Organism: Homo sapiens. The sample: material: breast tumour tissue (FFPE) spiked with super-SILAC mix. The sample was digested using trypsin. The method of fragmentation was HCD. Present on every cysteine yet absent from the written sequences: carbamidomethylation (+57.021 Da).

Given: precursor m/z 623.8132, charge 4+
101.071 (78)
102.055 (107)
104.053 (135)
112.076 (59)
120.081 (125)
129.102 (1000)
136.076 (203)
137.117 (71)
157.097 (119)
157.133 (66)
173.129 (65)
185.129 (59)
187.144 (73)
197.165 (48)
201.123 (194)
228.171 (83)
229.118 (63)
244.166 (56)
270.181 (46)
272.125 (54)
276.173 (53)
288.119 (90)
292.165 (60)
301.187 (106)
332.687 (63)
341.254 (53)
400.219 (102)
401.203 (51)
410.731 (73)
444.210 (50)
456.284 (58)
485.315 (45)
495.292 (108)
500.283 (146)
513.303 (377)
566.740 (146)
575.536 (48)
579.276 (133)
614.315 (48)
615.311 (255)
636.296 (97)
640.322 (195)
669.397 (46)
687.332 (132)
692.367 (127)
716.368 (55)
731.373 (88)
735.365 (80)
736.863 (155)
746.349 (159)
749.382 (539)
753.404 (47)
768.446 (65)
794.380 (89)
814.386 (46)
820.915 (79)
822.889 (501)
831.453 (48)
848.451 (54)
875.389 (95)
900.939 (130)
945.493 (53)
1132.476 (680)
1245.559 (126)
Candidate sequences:
1. YKSEALGVGDVKLPCEMDAQGPK	firm, 99%
Modifications: only the fixed ones; Formula: C107H174N28O36S2; Calculated mass: 2491.2087 Da; Share of listed intensity explained: 72%; Bonds covered: 16 of 22; Protein match: Testin (TES, Q9UGI8); Location: 182-204; Organism: Homo sapiens; Order not shown by the fragments: Y1-K2, S3-A5, P14-C15, A19-Q20, P22-K23
Matched peaks:
129.102  y1-H2O
1132.476  y10
749.382  b7
822.889  y15²⁺
615.311  y6
136.076  Y immonium
746.349  y7
736.863  y13²⁺
566.740  y10²⁺
500.283  y5
104.053  M immonium
579.276  b5
687.332  y12²⁺
900.939  y17²⁺
692.367  b6
1245.559  y11
157.097  int. GV
102.055  E immonium
301.187  y3
400.219  int. GDVK
875.389  y8
288.119  int. SEA
794.380  y14²⁺
731.373  b7-H2O
228.171  int. VK
101.071  Q immonium
157.133  int. AL-CO
292.165  b2
185.129  int. AL
456.284  int. DVKL
244.166  y2
272.125  int. VGD
848.451  b8
341.254  int. VKL
401.203  int. SEAL
270.181  int. LGV
814.386  y15-NH3²⁺